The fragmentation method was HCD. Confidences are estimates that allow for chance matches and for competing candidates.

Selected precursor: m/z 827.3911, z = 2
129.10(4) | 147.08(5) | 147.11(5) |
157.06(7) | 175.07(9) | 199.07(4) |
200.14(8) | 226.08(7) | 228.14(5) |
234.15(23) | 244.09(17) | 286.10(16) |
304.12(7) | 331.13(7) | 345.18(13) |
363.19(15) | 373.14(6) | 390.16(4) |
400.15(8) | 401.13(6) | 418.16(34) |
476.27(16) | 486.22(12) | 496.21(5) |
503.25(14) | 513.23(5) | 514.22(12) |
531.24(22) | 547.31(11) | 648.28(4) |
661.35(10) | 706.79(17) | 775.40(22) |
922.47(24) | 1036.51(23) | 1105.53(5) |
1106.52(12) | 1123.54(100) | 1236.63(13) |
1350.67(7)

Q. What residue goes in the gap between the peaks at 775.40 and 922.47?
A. A difference of 147.07 is observed; it matches phenylalanine (F), residue mass 147.07.

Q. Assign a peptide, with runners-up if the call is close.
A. SSENISNFNNALESK (prob. 99%)

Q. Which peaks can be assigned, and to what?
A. y1-H2O (129.10), a2 (147.08), y1 (147.11), b2-H2O (157.06), b2 (175.07), internal NI-CO (200.14), internal EN-H2O (226.08), internal NI (228.14), y2 (234.15), internal EN (244.09), b3-H2O (286.10), b3 (304.12), internal SEN (331.13), y3-H2O (345.18), y3 (363.19), a4 (390.16), b4-H2O (400.15), b4-NH3 (401.13), b4 (418.16), y4 (476.27), a5 (503.25), b5-H2O (513.23), b5-NH3 (514.22), b5 (531.24), y5 (547.31), y6 (661.35), y7 (775.40), y8 (922.47), y9 (1036.51), y10-H2O (1105.53), y10-NH3 (1106.52), y10 (1123.54), y11 (1236.63), y12 (1350.67)